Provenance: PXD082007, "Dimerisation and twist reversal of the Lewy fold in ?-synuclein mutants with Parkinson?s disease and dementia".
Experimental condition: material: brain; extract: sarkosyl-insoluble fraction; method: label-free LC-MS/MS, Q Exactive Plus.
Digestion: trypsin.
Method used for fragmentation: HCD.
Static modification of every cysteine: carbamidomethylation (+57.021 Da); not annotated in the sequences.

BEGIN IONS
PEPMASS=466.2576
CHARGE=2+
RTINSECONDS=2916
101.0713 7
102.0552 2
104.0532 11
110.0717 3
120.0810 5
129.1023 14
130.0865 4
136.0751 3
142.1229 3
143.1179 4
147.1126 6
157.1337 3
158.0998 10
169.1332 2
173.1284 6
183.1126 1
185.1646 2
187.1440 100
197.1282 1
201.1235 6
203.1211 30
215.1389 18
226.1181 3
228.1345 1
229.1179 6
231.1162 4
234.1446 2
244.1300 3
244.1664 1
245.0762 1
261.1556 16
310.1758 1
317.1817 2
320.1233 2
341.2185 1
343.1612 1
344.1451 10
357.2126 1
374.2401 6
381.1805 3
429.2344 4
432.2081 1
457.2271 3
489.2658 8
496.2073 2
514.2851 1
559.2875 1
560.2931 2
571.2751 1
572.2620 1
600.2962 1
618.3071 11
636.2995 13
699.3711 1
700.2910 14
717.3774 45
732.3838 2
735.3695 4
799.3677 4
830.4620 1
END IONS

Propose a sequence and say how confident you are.
TIVEDINK, probability 99%

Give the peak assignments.
- 187.14: a2
- 717.38: y6
- 215.14: b2
- 261.16: y2
- 129.10: y1-H2O
- 618.31: y5
- 344.15: int. VED
- 489.27: y4
- 201.12: int. VE-CO
- 229.12: int. VE
- 147.11: y1
- 374.24: y3
- 130.09: y1-NH3
- 244.13: y2-NH3
- 457.23: int. IVED
- 102.06: imm E
- 600.30: y5-H2O
- 245.08: int. ED
- 699.37: y6-H2O
- 357.21: y3-NH3
- 228.13: int. IN
- 197.13: b2-H2O
- 830.46: y7
- 343.16: int. DIN